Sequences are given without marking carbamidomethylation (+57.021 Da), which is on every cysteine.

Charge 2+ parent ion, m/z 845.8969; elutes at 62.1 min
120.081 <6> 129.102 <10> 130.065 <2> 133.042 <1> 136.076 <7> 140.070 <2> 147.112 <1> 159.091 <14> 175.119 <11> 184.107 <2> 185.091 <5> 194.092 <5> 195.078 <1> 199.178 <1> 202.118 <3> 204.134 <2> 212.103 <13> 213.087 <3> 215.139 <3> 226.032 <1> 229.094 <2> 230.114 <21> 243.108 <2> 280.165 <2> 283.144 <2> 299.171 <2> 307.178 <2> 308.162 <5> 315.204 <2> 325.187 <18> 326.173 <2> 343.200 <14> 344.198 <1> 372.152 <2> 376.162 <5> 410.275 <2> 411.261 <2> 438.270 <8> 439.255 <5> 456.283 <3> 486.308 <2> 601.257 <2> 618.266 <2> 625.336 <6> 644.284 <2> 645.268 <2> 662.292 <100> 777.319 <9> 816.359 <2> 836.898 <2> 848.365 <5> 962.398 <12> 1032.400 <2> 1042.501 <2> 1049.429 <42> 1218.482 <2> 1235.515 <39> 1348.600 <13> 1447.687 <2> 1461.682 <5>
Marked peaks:
- y1, 175.119
- y5, 662.292
- y6, 777.319
- y7, 848.365
- y8, 962.398
- y9, 1049.429
- y10, 1235.515
- y10(2+), 618.266
- y11, 1348.600
- y12, 1461.682
- b2, 230.114
- b3, 343.200
- b4, 456.283
- y5-H2O, 644.284
- y5-NH3, 645.268
- y9-NH3, 1032.400
- y10-NH3, 1218.482
- b2-H2O, 212.103
- b2-NH3, 213.087
- b3-H2O, 325.187
- b3-NH3, 326.173
- b4-H2O, 438.270
- b4-NH3, 439.255
- b5-NH3, 625.336
- a2, 202.118
- a3, 315.204
- p-H2O(2+), 836.898
- int. TL, 215.139
- immonium C(cam), 133.042
- immonium W, 159.091
Best candidate: QTLLWSNADPTCER (confidence 99%)
Monoisotopic mass: 1689.7781 Da; Bond coverage: 9 of 13; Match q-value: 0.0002; Taxon: Dreissena polymorpha; Observed mass: 1689.779 Da; Order not fixed by the main ion series: Q1-T2, P10-E13

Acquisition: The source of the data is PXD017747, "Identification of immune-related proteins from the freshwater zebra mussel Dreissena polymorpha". Species sampled: Dreissena polymorpha. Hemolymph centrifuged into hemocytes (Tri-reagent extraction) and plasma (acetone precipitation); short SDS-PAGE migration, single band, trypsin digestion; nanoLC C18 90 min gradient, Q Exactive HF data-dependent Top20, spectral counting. The enzyme used for digestion was trypsin. Data acquired on Q Exactive HF.